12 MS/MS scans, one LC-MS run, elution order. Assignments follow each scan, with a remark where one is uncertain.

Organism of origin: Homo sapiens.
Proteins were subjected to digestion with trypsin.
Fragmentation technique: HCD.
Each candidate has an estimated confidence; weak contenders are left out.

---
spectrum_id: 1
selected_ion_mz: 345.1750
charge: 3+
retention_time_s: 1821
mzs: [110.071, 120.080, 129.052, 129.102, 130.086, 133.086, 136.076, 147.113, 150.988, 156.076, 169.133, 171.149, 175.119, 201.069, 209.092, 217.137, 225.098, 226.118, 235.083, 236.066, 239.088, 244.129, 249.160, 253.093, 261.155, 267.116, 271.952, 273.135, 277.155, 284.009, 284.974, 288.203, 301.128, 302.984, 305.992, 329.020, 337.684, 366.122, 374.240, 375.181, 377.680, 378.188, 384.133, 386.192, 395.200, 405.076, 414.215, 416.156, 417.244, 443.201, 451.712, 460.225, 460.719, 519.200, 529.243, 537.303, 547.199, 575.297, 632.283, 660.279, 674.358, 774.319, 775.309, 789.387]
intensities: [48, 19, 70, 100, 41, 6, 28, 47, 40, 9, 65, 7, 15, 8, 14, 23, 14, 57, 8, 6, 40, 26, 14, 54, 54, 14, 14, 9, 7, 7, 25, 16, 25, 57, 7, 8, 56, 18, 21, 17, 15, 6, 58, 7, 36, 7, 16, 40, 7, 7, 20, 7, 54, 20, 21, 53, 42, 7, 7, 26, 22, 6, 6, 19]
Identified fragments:
mz,ion
147.11,y1 +K
261.16,y2 +N
374.24,y3 +I
537.30,y4 +Y
674.36,y5 +H
337.68,y5(2+)
789.39,y6 +N(deam)
395.20,y6(2+)
460.72,y7(2+) +M
660.28,b5
129.10,y1-H2O
130.09,y1-NH3
244.13,y2-NH3
217.14,a2
632.28,a5
384.13,internal-MN(deam)H
414.22,internal-HYI
416.16,internal-N(deam)HY
529.24,internal-N(deam)HYI
547.20,internal-MN(deam)HY
110.07,immonium H
136.08,immonium Y
Proposed sequence: LMN(deam)HYINK
Confidence: almost certain

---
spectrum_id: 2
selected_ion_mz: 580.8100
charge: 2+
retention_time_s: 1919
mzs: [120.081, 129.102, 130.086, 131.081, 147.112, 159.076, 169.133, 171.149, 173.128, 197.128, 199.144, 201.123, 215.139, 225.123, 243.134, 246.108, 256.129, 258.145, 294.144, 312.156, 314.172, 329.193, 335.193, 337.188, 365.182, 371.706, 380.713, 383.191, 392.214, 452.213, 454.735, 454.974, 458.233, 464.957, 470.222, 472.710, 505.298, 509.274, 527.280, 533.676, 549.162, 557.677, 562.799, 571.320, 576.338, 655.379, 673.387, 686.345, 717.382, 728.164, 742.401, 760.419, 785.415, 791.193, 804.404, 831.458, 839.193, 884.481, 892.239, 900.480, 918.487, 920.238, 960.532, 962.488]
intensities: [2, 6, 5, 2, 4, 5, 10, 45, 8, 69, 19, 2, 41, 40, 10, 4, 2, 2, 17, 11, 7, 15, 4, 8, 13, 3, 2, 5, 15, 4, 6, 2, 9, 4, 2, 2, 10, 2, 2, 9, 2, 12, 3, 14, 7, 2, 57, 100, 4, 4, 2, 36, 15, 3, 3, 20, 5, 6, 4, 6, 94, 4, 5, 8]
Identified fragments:
mz,ion
147.11,y1 +K
335.19,y3 +ST
392.21,y4 +G
505.30,y5 +L
576.34,y6 +A
673.39,y7 +P
760.42,y8 +S
380.71,y8(2+)
831.46,y9 +A
918.49,y10 +S
243.13,b2 +(ac)-SL
129.10,y1-H2O
130.09,y1-NH3
655.38,y7-H2O
742.40,y8-H2O
371.71,y8-H2O(2+)
900.48,y10-H2O
225.12,b2-H2O
312.16,b3-H2O
383.19,b4-H2O
470.22,b5-H2O
215.14,a2
131.08,internal-SA-CO
159.08,internal-SA
173.13,internal-LS-CO
201.12,internal-LS
246.11,internal-SAS
256.13,internal-ASP
258.15,internal-LGS
527.28,internal-PALGST
Proposed sequence: (ac)-SLSASPALGSTK
Confidence: almost certain

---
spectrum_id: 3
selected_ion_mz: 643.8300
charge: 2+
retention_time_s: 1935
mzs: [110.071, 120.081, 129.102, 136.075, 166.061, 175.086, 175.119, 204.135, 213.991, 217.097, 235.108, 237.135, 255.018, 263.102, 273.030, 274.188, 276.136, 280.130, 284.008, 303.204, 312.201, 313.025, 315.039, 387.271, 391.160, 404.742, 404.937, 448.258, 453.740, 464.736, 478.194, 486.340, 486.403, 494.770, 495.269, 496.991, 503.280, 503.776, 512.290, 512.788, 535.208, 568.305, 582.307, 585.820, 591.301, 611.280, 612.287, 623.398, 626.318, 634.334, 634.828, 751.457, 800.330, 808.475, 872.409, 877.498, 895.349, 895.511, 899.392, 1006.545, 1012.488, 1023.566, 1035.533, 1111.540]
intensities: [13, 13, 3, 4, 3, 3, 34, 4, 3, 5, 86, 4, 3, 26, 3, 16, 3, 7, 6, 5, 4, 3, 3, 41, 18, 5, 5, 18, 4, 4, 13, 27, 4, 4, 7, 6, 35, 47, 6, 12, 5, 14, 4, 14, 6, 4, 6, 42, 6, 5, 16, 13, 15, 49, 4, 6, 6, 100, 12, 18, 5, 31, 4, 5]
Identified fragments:
mz,ion
175.12,y1 +R
274.19,y2 +V
387.27,y3 +I
486.34,y4 +V
623.40,y5 +H
312.20,y5(2+)
751.46,y6 +Q
808.48,y7 +G
404.74,y7(2+)
895.51,y8 +S
448.26,y8(2+)
1023.57,y9 +Q
512.29,y9(2+)
585.82,y10(2+) +F
263.10,b2 +DF
391.16,b3 +Q
478.19,b4 +S
535.21,b5 +G
800.33,b7 +QH
899.39,b8 +V
1012.49,b9 +I
1111.54,b10 +V
877.50,y8-H2O
1006.55,y9-NH3
503.28,y9-H2O(2+)
503.78,y9-NH3(2+)
235.11,a2
634.33,parent-H2O(2+)
634.83,parent-NH3(2+)
237.14,internal-HV
276.14,internal-FQ
110.07,immonium H
120.08,immonium F
512.79,y9(2+) iso1
Proposed sequence: DFQSGQHVIVR isolated at M+1
Confidence: highly likely

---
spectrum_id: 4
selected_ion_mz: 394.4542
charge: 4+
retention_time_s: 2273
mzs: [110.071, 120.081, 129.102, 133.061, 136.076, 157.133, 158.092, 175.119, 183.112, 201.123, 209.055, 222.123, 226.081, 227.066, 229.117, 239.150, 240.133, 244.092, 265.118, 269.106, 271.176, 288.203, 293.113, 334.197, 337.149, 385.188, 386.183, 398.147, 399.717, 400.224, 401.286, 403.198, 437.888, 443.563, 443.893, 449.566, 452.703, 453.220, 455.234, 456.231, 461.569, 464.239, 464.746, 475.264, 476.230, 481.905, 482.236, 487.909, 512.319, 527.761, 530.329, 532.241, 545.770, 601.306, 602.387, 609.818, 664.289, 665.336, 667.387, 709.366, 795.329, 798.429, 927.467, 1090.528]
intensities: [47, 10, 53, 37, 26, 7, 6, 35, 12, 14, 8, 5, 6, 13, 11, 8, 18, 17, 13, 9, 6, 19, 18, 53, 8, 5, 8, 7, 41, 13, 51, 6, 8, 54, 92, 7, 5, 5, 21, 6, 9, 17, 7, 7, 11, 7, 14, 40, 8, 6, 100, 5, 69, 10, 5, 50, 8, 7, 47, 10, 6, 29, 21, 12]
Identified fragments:
mz,ion
175.12,y1 +R
288.20,y2 +L
401.29,y3 +L
530.33,y4 +E
667.39,y5 +H
334.20,y5(2+)
798.43,y6 +M
399.72,y6(2+)
927.47,y7 +E
464.24,y7(2+)
1090.53,y8 +Y
545.77,y8(2+)
609.82,y9(2+) +K
449.57,y10(3+) +Q
487.91,y11(3+) +D
229.12,b2 +LD
158.09,y1-NH3
271.18,y2-NH3
512.32,y4-H2O
455.23,y7-H2O(2+)
601.31,y9-NH3(2+)
665.34,y10-NH3(2+)
201.12,a2
244.09,internal-DQ
265.12,internal-YE-CO
269.11,internal-MH
293.11,internal-YE
398.15,internal-EMH
110.07,immonium H
136.08,immonium Y
Proposed sequence: LDQKYEMHELLR
Confidence: almost certain

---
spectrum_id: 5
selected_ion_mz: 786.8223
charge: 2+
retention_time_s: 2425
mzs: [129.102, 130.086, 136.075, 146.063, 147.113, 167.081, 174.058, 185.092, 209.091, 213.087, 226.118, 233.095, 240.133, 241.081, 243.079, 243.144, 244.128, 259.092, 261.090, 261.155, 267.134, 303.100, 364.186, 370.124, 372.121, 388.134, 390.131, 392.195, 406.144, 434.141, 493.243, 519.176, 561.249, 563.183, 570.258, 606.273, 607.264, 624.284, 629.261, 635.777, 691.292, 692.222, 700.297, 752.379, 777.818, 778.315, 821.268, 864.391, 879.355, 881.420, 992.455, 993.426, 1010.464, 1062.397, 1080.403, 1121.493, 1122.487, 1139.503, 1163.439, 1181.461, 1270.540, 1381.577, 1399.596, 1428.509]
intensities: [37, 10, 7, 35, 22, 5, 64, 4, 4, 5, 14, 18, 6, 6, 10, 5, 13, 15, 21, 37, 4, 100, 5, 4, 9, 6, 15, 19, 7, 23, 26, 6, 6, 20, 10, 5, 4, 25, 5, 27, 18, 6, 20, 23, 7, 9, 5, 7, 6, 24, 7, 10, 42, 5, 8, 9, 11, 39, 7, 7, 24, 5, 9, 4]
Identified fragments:
mz,ion
147.11,y1 +K
261.16,y2 +N
392.20,y3 +M
493.24,y4 +T
624.28,y5 +M
752.38,y6 +K
881.42,y7 +E
1181.46,b9
129.10,y1-H2O
130.09,y1-NH3
243.14,y2-H2O
244.13,y2-NH3
606.27,y5-H2O
864.39,y7-NH3
992.46,y8-NH3
1121.49,y9-NH3
561.25,y9-NH3(2+)
1381.58,y11-NH3
691.29,y11-NH3(2+)
1062.40,b8-H2O
777.82,parent-H2O(2+)
778.32,parent-NH3(2+)
372.12,internal-EME-H2O
390.13,internal-EME
1122.49,y9-NH3 iso1
Proposed sequence: (carb)-MEMEQEKMTMNK
Confidence: more likely than not
Alternatives: (carb)-MEMQEEKMTMNK (less likely)

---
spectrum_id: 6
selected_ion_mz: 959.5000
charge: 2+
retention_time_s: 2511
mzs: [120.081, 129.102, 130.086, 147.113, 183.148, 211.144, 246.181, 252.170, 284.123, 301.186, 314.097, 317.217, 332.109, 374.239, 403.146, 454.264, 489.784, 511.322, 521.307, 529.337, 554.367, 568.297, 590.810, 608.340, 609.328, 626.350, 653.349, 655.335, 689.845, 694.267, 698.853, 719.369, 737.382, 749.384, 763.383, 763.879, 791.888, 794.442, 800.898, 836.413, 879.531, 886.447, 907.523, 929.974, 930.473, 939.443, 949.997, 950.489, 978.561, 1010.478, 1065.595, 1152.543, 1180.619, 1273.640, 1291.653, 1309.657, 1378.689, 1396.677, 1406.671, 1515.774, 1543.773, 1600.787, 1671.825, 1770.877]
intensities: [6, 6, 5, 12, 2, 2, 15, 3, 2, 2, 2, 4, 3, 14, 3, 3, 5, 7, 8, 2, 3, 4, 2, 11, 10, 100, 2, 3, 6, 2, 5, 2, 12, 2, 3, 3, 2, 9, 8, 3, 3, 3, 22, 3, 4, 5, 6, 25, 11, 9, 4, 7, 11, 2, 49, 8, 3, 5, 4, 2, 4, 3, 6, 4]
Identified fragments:
mz,ion
147.11,y1 +K
246.18,y2 +V
317.22,y3 +A
374.24,y4 +G
521.31,y5 +F
608.34,y6 +S
737.38,y7 +E
939.44,y9 +SD
1010.48,y10 +A
1291.65,y13 +PAI
1406.67,y14 +D
886.45,b17(2+)
129.10,y1-H2O
130.09,y1-NH3
719.37,y7-H2O
1273.64,y13-H2O
252.17,b2-H2O
609.33,b5-H2O
950.49,parent-H2O(2+)
284.12,internal-DPA
314.10,internal-SDE-H2O
332.11,internal-SDE
403.15,internal-ASDE
120.08,immonium F
Proposed sequence: (ac)-KVLEDPAIASDESFGAVK
Confidence: highly likely

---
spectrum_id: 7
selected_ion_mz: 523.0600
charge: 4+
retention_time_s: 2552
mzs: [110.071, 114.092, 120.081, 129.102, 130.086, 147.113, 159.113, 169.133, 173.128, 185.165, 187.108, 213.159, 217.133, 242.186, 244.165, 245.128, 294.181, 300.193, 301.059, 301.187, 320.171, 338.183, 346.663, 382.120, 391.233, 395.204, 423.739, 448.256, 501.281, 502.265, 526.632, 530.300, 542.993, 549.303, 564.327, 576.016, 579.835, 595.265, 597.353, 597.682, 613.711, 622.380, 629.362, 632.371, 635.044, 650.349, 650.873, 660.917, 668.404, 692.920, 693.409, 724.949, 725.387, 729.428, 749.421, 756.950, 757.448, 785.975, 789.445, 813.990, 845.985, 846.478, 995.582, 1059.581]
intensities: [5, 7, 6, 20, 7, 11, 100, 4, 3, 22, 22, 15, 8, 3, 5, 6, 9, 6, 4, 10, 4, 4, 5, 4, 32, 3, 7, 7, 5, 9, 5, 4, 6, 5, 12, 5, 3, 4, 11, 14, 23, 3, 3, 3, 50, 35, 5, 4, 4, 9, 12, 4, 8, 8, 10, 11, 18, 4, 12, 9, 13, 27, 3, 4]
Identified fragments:
mz,ion
147.11,y1 +K
294.18,y2 +F
391.23,y3 +P
632.37,y5 +LQ
789.45,y13(2+)
526.63,y13(3+)
845.99,y14(2+) +I
564.33,y14(3+)
597.35,y15(3+) +V
635.04,y16(3+) +L
187.11,b2 +SV
300.19,b3 +L
729.43,b13(2+)
785.98,b14(2+) +L
129.10,y1-H2O
130.09,y1-NH3
501.28,y4-H2O
502.27,y4-NH3
757.45,y13-CH4SO(2+)
813.99,y14-CH4SO(2+)
159.11,a2
185.17,internal-VL-CO
213.16,internal-VL
217.13,internal-PF-CO
242.19,internal-IK
245.13,internal-PF
120.08,immonium F
597.68,y15(3+) iso1
Proposed sequence: SVLVIKKM(ox)RDASLLQPFK
Confidence: almost certain

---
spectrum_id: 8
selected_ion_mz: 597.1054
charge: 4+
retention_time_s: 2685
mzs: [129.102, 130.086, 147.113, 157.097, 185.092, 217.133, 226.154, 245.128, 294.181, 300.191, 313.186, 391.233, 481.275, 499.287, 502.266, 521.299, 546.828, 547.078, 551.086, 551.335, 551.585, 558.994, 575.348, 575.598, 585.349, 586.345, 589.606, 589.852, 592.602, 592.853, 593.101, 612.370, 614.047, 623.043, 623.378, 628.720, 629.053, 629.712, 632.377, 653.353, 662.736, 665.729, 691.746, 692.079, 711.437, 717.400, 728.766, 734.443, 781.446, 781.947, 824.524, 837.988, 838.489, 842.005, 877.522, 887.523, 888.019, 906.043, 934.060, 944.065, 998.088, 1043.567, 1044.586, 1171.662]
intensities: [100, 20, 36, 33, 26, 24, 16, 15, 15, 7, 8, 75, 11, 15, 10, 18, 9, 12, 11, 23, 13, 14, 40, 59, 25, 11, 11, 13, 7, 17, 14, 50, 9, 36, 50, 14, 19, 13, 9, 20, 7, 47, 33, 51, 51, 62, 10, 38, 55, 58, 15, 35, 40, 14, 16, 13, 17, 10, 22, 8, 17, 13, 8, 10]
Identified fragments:
mz,ion
147.11,y1 +K
294.18,y2 +F
391.23,y3 +P
632.38,y5 +LQ
653.35,y11(2+)
717.40,y12(2+) +K
781.45,y13(2+) +K
521.30,y13(3+)
837.99,y14(2+) +I
558.99,y14(3+)
887.52,y15(2+) +V
944.07,y16(2+) +L
629.71,y16(3+)
662.74,y17(3+) +V
691.75,y18(3+) +S
734.44,y19(3+) +K
551.09,y19(4+)
575.35,y20(4+) +P
185.09,b2 +SP
313.19,b3 +K
157.10,b3(2+)
499.29,b5 +SV
612.37,b6 +L
711.44,b7 +V
824.52,b8 +I
877.52,b16(2+)
585.35,b16(3+)
934.06,b17(2+) +L
623.04,b17(3+)
998.09,b18(2+) +Q
665.73,b18(3+)
129.10,y1-H2O
130.09,y1-NH3
502.27,y4-NH3
481.28,b5-H2O
592.60,parent-H2O(4+)
592.85,parent-NH3(4+)
217.13,internal-PF-CO
226.15,internal-PK
245.13,internal-PF
300.19,internal-SVL
551.34,y19(4+) iso1
551.59,y19(4+) iso2
575.60,y20(4+) iso1
593.10,parent-NH3(4+) iso1
623.38,b17(3+) iso1
692.08,y18(3+) iso1
781.95,y13(2+) iso1
838.49,y14(2+) iso1
888.02,y15(2+) iso1
Proposed sequence: SPKSVLVIKKMRDASLLQPFK
Confidence: almost certain

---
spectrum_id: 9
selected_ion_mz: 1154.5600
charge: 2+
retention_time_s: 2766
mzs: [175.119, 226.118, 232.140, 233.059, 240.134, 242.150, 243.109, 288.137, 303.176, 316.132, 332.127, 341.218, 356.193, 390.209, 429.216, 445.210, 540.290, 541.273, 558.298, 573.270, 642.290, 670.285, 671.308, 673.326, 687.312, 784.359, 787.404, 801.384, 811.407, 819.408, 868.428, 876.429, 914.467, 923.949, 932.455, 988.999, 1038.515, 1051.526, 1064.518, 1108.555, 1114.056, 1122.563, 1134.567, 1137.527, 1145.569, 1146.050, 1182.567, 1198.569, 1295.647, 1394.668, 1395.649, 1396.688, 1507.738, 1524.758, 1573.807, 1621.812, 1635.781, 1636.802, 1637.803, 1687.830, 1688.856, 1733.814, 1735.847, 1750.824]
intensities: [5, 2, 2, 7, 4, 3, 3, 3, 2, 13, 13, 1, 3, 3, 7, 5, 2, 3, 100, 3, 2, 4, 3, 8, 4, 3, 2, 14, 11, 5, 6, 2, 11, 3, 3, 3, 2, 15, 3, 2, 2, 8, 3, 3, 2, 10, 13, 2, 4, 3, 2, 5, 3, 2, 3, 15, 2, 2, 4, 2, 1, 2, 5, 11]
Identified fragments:
mz,ion
175.12,y1 +R
303.18,y2 +Q
390.21,y3 +S
558.30,y5 +PA
673.33,y6 +D
801.38,y7 +Q
914.47,y8 +I
1051.53,y9 +H
1182.57,y10 +M
1295.65,y11 +I
1396.69,y12 +T
1524.76,y13 +Q
1621.81,y14 +P
811.41,y14(2+)
1735.85,y15 +N
868.43,y15(2+)
573.27,b5
687.31,b6 +N
784.36,b7 +P
1507.74,b13
1750.82,b15 +QD
540.29,y5-H2O
541.27,y5-NH3
923.95,y16-H2O(2+)
670.29,b6-NH3
1146.05,parent-NH3(2+)
226.12,internal-PQ
242.15,internal-IQ
Proposed sequence: AC(cam)VLQ(deam)NPQTIMHIQDPASQR
Confidence: almost certain

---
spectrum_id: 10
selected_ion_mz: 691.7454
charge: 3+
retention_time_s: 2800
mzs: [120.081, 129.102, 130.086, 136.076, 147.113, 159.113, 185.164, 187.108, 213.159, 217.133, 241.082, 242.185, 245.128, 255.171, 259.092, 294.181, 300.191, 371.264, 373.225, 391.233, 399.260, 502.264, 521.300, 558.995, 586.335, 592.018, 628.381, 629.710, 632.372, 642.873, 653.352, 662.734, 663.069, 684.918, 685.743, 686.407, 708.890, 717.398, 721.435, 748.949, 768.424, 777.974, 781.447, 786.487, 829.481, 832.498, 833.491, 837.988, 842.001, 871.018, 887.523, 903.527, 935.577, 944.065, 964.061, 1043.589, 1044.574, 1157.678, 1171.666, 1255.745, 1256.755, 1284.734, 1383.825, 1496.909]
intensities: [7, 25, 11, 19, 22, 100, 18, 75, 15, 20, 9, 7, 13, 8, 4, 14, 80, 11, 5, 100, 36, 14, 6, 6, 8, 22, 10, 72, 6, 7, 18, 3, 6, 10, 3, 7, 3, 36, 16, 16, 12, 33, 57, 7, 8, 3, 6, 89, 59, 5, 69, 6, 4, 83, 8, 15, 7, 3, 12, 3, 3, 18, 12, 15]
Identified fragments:
mz,ion
147.11,y1 +K
294.18,y2 +F
391.23,y3 +P
632.37,y5 +LQ
832.50,y7 +SL
903.53,y8 +A
653.35,y11(2+) +MRD
717.40,y12(2+) +K
781.45,y13(2+) +K
837.99,y14(2+) +I
887.52,y15(2+) +V
592.02,y15(3+)
944.07,y16(2+) +L
629.71,y16(3+)
662.73,y17(3+) +V
187.11,b2 +SV
300.19,b3 +L
399.26,b4 +V
721.44,b13(2+)
777.97,b14(2+) +L
842.00,b15(2+) +Q
964.06,b17(2+) +PF
129.10,y1-H2O
130.09,y1-NH3
373.23,y3-H2O
502.26,y4-NH3
708.89,y12-NH3(2+)
829.48,y14-NH3(2+)
833.49,b15-NH3(2+)
159.11,a2
371.26,a4
685.74,parent-H2O(3+)
185.16,internal-VL-CO
213.16,internal-VL
217.13,internal-PF-CO
242.19,internal-IK
245.13,internal-PF
120.08,immonium F
663.07,y17(3+) iso1
Proposed sequence: SVLVIKKMRDASLLQPFK
Confidence: almost certain

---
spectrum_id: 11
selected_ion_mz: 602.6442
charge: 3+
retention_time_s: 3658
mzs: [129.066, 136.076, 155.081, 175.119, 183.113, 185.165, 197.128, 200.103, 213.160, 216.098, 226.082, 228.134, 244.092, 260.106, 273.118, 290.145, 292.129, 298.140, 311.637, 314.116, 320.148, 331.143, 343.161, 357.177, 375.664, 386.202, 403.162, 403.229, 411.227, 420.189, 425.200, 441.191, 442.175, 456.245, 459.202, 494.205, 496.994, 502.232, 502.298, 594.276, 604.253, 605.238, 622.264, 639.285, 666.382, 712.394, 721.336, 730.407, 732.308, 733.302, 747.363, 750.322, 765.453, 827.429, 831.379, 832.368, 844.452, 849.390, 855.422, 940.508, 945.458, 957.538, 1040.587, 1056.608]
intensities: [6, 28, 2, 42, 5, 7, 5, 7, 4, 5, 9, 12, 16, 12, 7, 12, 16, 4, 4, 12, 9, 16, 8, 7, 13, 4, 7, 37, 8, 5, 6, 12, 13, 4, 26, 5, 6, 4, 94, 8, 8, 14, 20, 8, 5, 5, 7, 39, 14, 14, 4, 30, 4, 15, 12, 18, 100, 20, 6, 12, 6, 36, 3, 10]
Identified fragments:
mz,ion
175.12,y1 +R
290.15,y2 +D
403.23,y3 +I
502.30,y4 +V
730.41,y6 +EV
844.45,y7 +N
957.54,y8 +L
1056.61,y9 +V
200.10,b2 +QA
331.14,b3 +M
459.20,b4 +Q
622.26,b5 +Y
750.32,b6 +Q
849.39,b7 +V
273.12,y2-NH3
386.20,y3-NH3
712.39,y6-H2O
827.43,y7-NH3
940.51,y8-NH3
314.12,b3-NH3
441.19,b4-H2O
442.18,b4-NH3
604.25,b5-H2O
605.24,b5-NH3
732.31,b6-H2O
733.30,b6-NH3
831.38,b7-H2O
832.37,b7-NH3
185.17,internal-VL-CO
213.16,internal-VL
216.10,internal-NE-CO
226.08,internal-NE-H2O
228.13,internal-QV
244.09,internal-NE
260.11,internal-MQ
292.13,internal-QY
343.16,internal-NEV
357.18,internal-LNE
420.19,internal-QYQ
456.25,internal-VLNE
494.21,internal-AMQY
136.08,immonium Y
Proposed sequence: QAMQYQVLNEVVIDR
Confidence: almost certain

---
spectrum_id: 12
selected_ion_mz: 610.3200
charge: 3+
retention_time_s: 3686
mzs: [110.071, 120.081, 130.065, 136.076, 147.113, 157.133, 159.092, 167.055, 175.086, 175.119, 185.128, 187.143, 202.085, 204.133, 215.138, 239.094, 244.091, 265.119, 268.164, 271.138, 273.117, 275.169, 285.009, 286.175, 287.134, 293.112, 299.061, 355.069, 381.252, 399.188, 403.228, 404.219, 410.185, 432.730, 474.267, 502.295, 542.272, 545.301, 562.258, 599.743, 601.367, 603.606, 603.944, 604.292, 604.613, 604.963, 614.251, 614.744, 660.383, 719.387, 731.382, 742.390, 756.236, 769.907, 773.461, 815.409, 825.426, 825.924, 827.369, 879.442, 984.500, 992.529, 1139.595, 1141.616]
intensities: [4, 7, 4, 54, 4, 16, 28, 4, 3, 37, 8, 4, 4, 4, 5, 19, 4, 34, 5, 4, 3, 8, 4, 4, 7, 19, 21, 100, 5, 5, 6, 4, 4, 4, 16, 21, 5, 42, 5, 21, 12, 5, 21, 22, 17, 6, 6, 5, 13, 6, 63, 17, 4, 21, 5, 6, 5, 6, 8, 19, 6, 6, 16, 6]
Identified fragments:
mz,ion
147.11,y1 +K
204.13,y2 +G
275.17,y3 +A
403.23,y4 +Q
474.27,y5 +A
545.30,y6 +A
731.38,y7 +W
185.13,b2 +AL
286.18,b3 +T
984.50,b9
268.16,b3-H2O
381.25,b4-H2O
157.13,a2
271.14,internal-AAQ
159.09,immonium W
Proposed sequence: ALTLQDLDNIWAAQAGK isolated at M+1
Confidence: about even
Alternatives: ALTLQDLDN(deam)IWAAQAGK (less likely); ALTLQ(deam)DLDNIWAAQAGK (less likely)